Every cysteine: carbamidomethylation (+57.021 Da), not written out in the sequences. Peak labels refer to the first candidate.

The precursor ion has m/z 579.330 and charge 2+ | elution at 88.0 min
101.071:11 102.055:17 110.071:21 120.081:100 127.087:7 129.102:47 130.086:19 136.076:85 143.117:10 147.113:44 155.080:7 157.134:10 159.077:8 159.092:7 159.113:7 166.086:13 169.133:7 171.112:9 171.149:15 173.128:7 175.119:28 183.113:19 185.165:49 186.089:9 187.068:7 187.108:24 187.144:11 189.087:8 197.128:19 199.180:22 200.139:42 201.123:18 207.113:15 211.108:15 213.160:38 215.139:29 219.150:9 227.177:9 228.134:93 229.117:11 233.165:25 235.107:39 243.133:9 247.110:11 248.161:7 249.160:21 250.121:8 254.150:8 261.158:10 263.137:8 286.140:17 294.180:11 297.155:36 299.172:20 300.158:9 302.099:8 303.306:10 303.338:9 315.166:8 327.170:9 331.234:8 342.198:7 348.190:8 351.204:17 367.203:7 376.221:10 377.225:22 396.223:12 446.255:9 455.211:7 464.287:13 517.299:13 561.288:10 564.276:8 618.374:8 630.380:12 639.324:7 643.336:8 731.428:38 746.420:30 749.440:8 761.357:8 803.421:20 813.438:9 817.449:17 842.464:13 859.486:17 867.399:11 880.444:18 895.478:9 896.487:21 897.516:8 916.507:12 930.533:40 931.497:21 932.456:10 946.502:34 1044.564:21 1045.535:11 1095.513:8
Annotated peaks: 147.113 y1 | 331.234 y3 | 446.255 y4 | 517.299 y5 | 630.380 y6 | 731.428 y7 | 859.486 y8 | 930.533 y9 | 1044.564 y10 | 228.134 b2 | 299.172 b3 | 129.102 y1-18 | 130.086 y1-17 | 842.464 y8-17 | 211.108 b2-17 | 880.444 b9-18 | 200.139 a2 | 300.158 int(LAD) | 101.071 Q immonium
Shortlist:
* LNAQTLADALK: 99%
Share of listed intensity explained: 27%
Bonds covered: 9 of 10
Precursor neutral mass: 1156.645 Da
Stretches of unproven order: A9-L10

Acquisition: enzyme=trypsin. Fragmented using HCD.